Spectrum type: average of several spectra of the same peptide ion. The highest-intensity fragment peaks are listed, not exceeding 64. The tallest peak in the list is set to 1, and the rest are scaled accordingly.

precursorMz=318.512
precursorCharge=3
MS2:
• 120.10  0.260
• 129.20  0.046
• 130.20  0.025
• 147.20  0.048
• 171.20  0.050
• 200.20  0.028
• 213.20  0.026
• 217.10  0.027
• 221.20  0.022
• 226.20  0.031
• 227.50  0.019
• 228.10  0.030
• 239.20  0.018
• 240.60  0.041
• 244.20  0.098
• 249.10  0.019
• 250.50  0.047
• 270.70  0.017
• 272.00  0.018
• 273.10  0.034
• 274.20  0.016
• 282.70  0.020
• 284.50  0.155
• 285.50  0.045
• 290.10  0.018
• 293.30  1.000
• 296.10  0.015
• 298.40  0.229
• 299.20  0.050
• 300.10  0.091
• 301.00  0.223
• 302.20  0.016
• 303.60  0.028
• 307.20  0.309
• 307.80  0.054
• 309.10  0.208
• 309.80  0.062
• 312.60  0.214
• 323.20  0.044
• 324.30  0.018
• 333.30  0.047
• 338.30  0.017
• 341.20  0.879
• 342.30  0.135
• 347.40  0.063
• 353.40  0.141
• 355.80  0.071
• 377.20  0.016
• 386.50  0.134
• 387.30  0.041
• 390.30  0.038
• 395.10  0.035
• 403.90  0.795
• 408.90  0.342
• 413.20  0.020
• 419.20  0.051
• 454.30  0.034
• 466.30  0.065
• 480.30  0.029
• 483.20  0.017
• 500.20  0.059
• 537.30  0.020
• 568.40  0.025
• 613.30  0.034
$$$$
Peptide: FTHNLPPK 0.99
Modified residues: none; Formula: C45H68N12O11; Explained intensity: 48%; Taxon: Schizosaccharomyces pombe
Fragment annotation: {"y(1) +K": 147.20, "y(2) +P": 244.20, "y(3) +P": 341.20, "y(4) +L": 454.30, "y(5) +N": 568.40, "y(5) 2+": 284.50, "y(6) 2+ +H": 353.40, "y(7) 2+ +T": 403.90, "b(4)": 500.20, "b(5) +L": 613.30, "b(5) 2+": 307.20, "b(5)-H2O 2+": 298.40, "a(2)": 221.20, "parent-H2O 3+": 312.60, "F immonium": 120.10}

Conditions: This one is from Schizosaccharomyces pombe. Fragmentation: CID. Low-resolution MS/MS; allow 0.5 m/z on fragment masses.